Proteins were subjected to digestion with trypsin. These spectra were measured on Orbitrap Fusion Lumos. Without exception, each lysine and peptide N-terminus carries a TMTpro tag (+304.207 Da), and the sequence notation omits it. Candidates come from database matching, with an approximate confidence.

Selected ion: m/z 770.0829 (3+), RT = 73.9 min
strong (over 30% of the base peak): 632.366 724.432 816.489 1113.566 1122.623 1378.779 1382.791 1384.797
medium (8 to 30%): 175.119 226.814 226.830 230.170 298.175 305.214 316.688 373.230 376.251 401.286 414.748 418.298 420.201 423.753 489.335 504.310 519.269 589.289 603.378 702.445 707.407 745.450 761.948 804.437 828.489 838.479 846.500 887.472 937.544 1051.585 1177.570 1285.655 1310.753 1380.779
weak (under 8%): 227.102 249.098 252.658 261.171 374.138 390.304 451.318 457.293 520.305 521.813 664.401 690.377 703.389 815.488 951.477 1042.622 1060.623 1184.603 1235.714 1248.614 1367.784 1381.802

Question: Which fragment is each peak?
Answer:
* 175.119 = y1 +R
* 420.201 = y4 +GGM
* 519.269 = y5 +V
* 703.389 = y7 +AL
* 804.437 = y8 +T
* 951.477 = y9 +M[Oxidation]
* 1177.570 = y11 +PE
* 589.289 = y11^2+
* 1248.614 = y12 +A
* 376.251 = b1 +A
* 504.310 = b2 +Q
* 632.366 = b3 +Q
* 745.450 = b4 +L
* 846.500 = b5 +T
* 1060.623 = b7 +LT
* 887.472 = y9-CH4SO
* 1113.566 = y11-CH4SO
* 1184.603 = y12-CH4SO
* 1285.655 = y13-CH4SO
* 828.489 = b5-H2O
* 1042.622 = b7-H2O
* 374.138 = int. PEM[Oxidation]
* 305.214 = intact tag

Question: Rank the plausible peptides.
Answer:
- AQQLTLTAPEM[Oxidation]TALVGGMR (prob. 0.99)
Looks chimeric with: LANVNPPELLR [z=2] - y3 401.286, b2 489.335, b3 603.378, b4 702.445, y6 724.432, b5 816.489, y7 838.479, y8 937.544, y9 1051.585, y10 1122.623